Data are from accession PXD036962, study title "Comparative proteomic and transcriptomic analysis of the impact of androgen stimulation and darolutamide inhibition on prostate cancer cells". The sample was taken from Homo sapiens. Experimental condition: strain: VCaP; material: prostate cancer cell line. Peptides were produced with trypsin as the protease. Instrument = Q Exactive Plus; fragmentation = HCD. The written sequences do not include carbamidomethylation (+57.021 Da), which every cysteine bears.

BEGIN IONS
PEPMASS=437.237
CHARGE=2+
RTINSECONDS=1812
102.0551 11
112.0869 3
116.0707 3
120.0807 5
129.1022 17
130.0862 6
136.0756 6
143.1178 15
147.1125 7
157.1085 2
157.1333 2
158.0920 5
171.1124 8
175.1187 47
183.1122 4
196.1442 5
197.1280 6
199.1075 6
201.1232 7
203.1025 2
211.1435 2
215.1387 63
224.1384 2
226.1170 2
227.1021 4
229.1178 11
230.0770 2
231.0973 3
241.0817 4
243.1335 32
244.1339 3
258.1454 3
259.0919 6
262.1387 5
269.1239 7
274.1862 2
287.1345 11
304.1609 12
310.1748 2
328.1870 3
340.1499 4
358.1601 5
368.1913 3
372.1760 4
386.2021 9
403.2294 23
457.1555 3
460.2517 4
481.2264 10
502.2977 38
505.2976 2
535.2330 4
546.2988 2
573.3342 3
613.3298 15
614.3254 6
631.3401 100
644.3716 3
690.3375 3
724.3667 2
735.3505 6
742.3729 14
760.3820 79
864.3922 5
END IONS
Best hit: IEEVVER
Probability correct: 60%
Other contenders: LEEVVER (35%)
The I/L forms fit the peaks equally well.
Observed mass: 872.459 Da
Peak assignments (top candidate): 102.06 imm. E, 112.09 imm. R-17, 157.11 y1-18, 158.09 y1-17, 175.12 y1, 201.12 int(EV-28), 215.14 a2, 229.12 int(EV), 231.10 int(EE-28), 241.08 int(EE-18), 243.13 b2, 259.09 int(EE), 287.13 y2-17, 304.16 y2, 310.17 int(EVV-18), 328.19 int(EVV), 340.15 int(EEV-18), 358.16 int(EEV), 372.18 b3, 386.20 y3-17, 403.23 y3, 502.30 y4, 613.33 y5-18, 631.34 y5, 742.37 y6-18, 760.38 y6